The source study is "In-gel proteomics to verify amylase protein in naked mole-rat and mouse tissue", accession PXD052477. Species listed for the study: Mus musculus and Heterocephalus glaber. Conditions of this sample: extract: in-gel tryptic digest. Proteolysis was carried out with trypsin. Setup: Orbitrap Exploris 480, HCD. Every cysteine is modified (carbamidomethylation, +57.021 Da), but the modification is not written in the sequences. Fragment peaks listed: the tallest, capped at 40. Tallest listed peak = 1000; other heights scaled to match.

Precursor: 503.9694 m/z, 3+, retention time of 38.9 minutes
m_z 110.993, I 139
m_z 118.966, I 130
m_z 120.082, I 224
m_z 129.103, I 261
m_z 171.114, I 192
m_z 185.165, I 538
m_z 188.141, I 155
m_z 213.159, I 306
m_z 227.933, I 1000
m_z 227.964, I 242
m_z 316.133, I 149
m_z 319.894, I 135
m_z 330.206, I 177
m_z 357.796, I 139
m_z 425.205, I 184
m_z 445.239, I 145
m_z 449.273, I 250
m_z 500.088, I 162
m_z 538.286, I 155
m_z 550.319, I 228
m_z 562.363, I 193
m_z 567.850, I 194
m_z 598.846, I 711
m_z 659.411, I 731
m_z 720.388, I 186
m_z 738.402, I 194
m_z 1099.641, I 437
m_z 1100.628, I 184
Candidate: VLTPPTEIPLSSKK
Assignment confidence: 0.99
Molecular formula: C69H120N16O21
Precursor error: +3.3 ppm
Matched intensity: 59%
Backbone bonds with an ion: 7 of 13
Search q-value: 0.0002
Residues whose order the peaks leave open: V1-L2, P5-E7, S11-K14
Peak annotations:
449.27: y4
562.36: y5
659.41: y6
330.21: y6++
1099.64: y10
550.32: y10++
598.85: y11++
213.16: b2
738.40: b7
129.10: y1-H2O
720.39: b7-H2O
185.17: a2
425.21: int(PPTE)
538.29: int(PPTEI)